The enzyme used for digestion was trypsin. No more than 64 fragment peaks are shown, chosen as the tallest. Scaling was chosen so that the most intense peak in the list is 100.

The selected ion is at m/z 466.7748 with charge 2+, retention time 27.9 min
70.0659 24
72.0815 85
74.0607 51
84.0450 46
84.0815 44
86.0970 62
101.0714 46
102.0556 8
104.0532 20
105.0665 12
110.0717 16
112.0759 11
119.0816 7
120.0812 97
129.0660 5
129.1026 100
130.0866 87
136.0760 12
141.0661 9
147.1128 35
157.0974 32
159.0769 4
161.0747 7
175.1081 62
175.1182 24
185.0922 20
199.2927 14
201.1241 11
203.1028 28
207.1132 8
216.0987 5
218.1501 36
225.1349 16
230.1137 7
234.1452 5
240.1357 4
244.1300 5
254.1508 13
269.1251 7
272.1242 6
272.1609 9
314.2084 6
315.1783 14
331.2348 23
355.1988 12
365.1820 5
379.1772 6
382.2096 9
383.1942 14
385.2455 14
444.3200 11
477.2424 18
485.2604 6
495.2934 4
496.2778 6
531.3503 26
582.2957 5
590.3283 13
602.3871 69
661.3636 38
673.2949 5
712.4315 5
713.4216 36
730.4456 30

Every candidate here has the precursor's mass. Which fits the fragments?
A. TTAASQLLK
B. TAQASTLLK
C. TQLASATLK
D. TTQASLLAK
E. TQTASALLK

TTQASLLAK, choice D.

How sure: almost certain, 99%
Fragment annotation: a1 = 74.0607, Q-NH3 immonium = 84.0450, K-NH3 immonium = 84.0815, L/I immonium = 86.0970, Q immonium = 101.0714, y1-H2O = 129.1026, y1-NH3 = 130.0866, int. AS-H2O = 141.0661, y1 = 147.1128, int. AS = 159.0769, a2 = 175.1081, b2-H2O = 185.0922, y2-NH3 = 201.1241, b2 = 203.1028, y2 = 218.1501, int. TQ = 230.1137, int. ASL-H2O = 254.1508, int. ASL = 272.1609, y3-NH3 = 314.2084, y3 = 331.2348, int. ASLL = 385.2455, y4 = 444.3200, y5 = 531.3503, y6 = 602.3871, y7-H2O = 712.4315, y7-NH3 = 713.4216, y7 = 730.4456
Likely also present: DGVALSAGSR (2+), giving y1 = 175.1182, b3 = 272.1242, y5 = 477.2424, y6 = 590.3283, y7 = 661.3636